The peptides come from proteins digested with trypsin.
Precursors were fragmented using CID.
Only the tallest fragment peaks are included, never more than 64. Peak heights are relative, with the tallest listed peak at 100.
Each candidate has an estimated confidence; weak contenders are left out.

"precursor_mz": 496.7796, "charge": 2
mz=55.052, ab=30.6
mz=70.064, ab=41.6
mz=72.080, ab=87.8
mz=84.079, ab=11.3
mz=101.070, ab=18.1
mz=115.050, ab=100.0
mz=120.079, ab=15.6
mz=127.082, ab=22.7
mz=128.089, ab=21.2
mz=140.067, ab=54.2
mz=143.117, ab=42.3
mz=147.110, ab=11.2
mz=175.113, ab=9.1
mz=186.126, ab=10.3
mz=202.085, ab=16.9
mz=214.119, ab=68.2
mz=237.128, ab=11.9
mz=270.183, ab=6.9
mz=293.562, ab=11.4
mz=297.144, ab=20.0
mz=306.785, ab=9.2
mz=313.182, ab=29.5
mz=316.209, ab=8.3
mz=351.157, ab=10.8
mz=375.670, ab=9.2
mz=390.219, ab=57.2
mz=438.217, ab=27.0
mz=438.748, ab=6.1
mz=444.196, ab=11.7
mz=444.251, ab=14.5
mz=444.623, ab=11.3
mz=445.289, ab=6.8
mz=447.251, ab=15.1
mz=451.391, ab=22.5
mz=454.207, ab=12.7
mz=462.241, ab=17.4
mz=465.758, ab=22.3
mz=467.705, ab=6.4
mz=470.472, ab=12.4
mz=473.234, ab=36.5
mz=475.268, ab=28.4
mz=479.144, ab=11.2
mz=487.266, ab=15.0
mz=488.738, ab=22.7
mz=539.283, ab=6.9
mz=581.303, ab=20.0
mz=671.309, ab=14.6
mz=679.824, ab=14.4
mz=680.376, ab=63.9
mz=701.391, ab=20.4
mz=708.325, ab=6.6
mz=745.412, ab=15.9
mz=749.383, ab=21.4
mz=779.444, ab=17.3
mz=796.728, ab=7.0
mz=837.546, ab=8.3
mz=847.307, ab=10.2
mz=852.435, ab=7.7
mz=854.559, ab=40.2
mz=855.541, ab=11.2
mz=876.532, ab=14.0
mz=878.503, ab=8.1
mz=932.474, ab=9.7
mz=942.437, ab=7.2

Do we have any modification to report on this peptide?
Yes, it has carbamylation on the N-terminus.

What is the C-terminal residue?
K = lysine.

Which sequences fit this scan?
[Carbamyl]-AVVVHEAPK - 0.85

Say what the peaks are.
115.050,b1+
72.080,imm(V)
214.119,b2+
680.376,y6+
390.219,y7++
70.064,imm(P)
313.182,b3+
749.383,b7+
581.303,y5+
779.444,y7+
444.251,y4+
84.079,imm(K-NH3)
186.126,a2+
878.503,y8+

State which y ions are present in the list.
y4, y5, y6, y7 and y8.

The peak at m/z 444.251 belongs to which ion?
m/z: 444.251 | Ion: y4+ | Description: the last 4 residues (EAPK), charge 1+